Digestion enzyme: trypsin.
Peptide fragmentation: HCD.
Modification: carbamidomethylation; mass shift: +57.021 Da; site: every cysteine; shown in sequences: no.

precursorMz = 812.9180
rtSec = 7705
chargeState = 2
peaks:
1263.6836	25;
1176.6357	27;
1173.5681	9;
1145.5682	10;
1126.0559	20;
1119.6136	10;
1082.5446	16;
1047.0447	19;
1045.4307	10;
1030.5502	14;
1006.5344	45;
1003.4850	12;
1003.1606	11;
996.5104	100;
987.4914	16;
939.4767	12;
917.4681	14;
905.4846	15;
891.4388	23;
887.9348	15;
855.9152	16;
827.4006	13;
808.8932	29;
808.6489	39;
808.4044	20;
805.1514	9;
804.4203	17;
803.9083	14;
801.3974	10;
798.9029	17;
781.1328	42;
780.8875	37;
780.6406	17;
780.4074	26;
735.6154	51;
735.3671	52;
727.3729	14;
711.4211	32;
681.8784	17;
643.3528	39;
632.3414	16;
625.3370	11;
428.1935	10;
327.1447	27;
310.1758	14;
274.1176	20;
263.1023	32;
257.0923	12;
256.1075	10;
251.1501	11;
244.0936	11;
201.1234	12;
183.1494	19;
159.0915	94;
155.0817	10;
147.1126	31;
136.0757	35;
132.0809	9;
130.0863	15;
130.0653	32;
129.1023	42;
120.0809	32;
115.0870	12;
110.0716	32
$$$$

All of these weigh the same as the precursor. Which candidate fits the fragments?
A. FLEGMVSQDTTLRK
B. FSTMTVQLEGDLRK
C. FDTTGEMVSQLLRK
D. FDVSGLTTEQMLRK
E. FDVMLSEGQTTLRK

Selected: D, FDVSGLTTEQMLRK. Number of matched b and y ions: 1 for A, 1 for B, 3 for C, 9 for D and 5 for E.

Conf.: almost certain, 99%
Annotated peaks: 120.0809 imm F, 129.1023 y1-H2O, 130.0863 y1-NH3, 147.1126 y1, 263.1023 b2, 632.3414 y11++, 681.8784 y12++, 803.9083 precursor-H2O++, 804.4203 precursor-NH3++, 905.4846 y7, 1006.5344 y8, 1119.6136 y9, 1176.6357 y10, 1263.6836 y11